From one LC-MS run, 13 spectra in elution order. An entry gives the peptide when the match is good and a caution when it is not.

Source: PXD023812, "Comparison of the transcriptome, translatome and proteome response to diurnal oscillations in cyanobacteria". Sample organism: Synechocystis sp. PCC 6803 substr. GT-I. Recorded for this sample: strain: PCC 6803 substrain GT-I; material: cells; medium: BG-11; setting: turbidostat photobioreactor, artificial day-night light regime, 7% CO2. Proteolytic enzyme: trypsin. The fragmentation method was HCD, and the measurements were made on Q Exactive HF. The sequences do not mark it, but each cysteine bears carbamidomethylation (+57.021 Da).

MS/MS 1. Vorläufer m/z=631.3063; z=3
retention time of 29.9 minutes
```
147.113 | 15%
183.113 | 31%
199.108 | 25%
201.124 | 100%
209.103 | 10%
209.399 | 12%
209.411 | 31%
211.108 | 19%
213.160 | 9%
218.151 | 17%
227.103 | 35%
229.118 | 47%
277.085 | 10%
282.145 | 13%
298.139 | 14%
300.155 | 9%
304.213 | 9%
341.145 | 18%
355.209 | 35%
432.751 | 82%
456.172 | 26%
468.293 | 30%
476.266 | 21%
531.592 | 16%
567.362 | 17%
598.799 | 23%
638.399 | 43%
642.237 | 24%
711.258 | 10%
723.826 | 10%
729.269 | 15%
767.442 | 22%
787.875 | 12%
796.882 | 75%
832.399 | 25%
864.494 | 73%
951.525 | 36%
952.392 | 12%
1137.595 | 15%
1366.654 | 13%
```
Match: EVAPENDGESPEAVIHAK
How sure: 99%
Alternatives: none in contention
PTMs: none | Theoretical neutral mass: 1890.8959 Da | Error: +0.6 ppm | Explained intensity: 85%
Peaks accounted for: 147.11 y1 | 199.11 internal-PE-28 | 201.12 a2 | 209.10 internal-HA | 211.11 b2-18 | 213.16 internal-VI | 218.15 y2 | 227.10 internal-PE | 229.12 b2 | 282.15 b3-18 | 298.14 internal-APE | 300.16 b3 | 341.15 internal-PEN | 355.21 y3 | 432.75 y8^2+ | 456.17 internal-PEND | 468.29 y4 | 476.27 y9^2+ | 531.59 y15^3+ | 567.36 y5 | 638.40 y6 | 642.24 internal-PENDGE | 767.44 y7 | 787.88 y15-18^2+ | 796.88 y15^2+ | 832.40 y16^2+ | 864.49 y8 | 951.53 y9 | 1137.60 y11 | 1366.65 y13

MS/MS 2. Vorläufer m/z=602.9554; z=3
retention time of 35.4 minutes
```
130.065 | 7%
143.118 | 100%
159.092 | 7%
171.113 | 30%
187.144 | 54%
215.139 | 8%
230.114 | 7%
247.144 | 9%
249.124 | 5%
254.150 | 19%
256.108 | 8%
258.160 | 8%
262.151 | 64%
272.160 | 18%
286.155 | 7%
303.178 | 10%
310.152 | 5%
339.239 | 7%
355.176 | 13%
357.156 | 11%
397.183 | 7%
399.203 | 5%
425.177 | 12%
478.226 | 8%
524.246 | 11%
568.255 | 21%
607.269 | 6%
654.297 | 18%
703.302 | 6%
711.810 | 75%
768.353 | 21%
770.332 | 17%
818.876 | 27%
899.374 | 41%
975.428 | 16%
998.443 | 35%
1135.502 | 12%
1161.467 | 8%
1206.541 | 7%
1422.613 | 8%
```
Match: no confident match

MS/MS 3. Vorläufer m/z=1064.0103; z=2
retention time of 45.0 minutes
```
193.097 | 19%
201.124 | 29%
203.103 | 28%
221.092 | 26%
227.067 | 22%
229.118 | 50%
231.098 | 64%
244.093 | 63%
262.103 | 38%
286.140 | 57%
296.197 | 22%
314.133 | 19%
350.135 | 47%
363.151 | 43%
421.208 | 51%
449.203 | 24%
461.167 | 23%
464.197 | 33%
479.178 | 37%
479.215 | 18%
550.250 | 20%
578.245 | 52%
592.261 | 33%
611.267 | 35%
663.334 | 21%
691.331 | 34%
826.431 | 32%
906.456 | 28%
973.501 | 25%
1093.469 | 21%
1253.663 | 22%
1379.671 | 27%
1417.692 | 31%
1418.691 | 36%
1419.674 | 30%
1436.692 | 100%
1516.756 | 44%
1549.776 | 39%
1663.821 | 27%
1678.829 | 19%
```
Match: unassigned

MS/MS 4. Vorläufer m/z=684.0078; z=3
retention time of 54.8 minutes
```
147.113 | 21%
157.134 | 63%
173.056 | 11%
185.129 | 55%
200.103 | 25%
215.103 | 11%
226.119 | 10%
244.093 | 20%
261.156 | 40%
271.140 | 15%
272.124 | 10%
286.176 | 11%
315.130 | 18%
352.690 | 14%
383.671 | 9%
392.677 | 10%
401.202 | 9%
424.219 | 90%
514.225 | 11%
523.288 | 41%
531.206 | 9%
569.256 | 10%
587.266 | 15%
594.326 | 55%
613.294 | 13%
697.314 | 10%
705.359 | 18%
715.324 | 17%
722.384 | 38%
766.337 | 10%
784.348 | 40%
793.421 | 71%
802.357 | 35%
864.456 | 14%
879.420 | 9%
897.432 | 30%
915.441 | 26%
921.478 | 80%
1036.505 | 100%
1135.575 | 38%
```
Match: no confident match

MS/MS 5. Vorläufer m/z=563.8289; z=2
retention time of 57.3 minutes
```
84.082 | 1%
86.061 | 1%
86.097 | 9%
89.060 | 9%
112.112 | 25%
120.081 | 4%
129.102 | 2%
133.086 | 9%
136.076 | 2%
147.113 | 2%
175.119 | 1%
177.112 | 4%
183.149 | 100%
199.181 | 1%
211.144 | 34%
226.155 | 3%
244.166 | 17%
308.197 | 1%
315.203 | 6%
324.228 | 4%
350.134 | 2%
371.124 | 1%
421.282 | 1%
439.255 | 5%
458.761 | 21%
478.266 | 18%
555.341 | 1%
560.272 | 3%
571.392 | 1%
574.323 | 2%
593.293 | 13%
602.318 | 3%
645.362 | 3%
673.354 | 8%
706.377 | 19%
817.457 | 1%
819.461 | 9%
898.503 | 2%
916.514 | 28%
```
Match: IPPAKPGGHPR
How sure: 25%
Alternatives: none in contention
Peaks accounted for: 84.08 imm K-17 | 86.10 imm L/I | 175.12 y1 | 183.15 a2 | 211.14 b2 | 226.16 internal-KP | 308.20 b3 | 458.76 y9^2+ | 819.46 y8 | 916.51 y9

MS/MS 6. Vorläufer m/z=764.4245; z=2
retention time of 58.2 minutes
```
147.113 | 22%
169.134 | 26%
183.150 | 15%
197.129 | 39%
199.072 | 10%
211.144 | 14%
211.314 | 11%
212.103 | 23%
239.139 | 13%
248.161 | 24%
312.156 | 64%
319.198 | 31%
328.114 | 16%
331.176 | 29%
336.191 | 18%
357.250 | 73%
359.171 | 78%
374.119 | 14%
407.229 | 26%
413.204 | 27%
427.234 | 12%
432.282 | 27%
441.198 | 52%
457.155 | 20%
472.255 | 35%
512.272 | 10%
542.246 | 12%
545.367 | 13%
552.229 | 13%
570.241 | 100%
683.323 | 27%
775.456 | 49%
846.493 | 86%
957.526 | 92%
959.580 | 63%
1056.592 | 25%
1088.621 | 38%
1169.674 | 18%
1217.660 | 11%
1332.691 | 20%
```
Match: unknown

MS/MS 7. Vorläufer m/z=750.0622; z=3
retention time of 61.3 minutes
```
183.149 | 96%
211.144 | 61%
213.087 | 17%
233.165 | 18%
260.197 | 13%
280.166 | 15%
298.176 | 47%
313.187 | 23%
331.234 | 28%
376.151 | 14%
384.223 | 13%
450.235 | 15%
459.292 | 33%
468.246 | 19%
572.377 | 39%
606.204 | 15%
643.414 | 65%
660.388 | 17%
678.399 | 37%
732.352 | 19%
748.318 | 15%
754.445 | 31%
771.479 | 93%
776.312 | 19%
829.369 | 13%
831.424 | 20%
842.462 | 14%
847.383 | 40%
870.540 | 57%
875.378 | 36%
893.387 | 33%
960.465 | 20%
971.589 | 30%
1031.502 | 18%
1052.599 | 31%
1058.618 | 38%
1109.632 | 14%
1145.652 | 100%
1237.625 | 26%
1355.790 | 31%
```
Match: not identified

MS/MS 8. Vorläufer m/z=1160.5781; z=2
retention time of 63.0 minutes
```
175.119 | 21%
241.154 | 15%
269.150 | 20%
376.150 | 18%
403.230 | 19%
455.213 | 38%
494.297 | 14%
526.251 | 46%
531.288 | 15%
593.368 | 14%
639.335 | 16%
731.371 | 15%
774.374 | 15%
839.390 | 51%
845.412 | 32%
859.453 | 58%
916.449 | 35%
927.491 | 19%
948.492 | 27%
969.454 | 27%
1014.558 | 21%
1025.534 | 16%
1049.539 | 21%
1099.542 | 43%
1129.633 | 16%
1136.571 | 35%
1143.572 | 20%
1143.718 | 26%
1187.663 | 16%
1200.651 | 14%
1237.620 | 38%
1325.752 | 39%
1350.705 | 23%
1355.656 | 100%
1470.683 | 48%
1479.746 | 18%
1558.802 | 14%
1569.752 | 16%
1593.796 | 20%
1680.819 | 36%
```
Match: no reliable match

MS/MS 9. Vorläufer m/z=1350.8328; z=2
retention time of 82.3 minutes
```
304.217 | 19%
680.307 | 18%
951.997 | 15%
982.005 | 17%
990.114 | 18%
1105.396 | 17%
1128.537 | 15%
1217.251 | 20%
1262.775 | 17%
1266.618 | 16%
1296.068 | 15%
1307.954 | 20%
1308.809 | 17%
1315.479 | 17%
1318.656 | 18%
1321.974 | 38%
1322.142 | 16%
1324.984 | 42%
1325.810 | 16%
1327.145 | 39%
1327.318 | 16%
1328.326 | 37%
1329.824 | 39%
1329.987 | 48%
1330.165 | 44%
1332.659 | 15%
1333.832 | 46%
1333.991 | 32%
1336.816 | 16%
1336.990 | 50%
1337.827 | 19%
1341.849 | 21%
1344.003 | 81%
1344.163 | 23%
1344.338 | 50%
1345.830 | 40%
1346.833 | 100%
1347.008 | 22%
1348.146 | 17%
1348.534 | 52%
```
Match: not identified

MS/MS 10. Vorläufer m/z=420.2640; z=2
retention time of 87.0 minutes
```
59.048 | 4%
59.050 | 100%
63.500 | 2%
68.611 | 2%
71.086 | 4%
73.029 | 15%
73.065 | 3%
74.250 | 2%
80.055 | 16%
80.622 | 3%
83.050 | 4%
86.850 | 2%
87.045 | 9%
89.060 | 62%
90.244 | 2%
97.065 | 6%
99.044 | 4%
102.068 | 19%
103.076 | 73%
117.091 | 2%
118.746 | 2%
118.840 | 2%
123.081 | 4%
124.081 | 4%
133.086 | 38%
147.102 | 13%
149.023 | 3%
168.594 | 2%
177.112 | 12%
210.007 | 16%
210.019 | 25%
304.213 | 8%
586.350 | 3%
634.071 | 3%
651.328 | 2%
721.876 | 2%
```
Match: no reliable match

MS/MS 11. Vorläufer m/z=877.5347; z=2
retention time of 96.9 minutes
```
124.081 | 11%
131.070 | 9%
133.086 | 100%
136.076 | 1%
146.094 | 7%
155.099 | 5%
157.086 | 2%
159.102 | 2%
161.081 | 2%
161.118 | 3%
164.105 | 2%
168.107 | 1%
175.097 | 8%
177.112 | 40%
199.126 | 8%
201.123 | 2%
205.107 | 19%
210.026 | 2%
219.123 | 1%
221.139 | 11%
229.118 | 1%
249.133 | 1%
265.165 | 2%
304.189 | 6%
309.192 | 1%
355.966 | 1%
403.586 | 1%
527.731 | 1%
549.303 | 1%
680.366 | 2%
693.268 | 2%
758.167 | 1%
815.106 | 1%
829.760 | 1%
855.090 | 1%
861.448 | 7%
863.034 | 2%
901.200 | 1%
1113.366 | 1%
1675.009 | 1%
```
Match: none found

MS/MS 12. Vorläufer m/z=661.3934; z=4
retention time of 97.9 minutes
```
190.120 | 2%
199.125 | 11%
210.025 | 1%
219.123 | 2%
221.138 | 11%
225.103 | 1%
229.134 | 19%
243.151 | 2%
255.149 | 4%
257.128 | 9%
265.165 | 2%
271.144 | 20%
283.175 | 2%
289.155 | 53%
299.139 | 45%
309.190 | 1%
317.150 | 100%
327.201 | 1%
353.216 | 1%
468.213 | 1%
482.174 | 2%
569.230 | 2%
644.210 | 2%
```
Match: no confident match

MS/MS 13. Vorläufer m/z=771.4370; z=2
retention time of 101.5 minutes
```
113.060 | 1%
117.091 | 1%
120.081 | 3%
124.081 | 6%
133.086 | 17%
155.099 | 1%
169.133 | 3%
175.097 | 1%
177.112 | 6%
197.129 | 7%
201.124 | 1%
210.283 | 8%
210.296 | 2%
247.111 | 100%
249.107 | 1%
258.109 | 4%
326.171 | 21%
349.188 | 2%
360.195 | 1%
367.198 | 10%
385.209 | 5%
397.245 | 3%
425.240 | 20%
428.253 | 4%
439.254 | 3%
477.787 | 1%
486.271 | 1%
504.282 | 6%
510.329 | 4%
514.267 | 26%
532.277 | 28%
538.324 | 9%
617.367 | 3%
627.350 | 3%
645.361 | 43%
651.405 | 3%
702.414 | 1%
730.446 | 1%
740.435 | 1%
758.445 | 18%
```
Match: unknown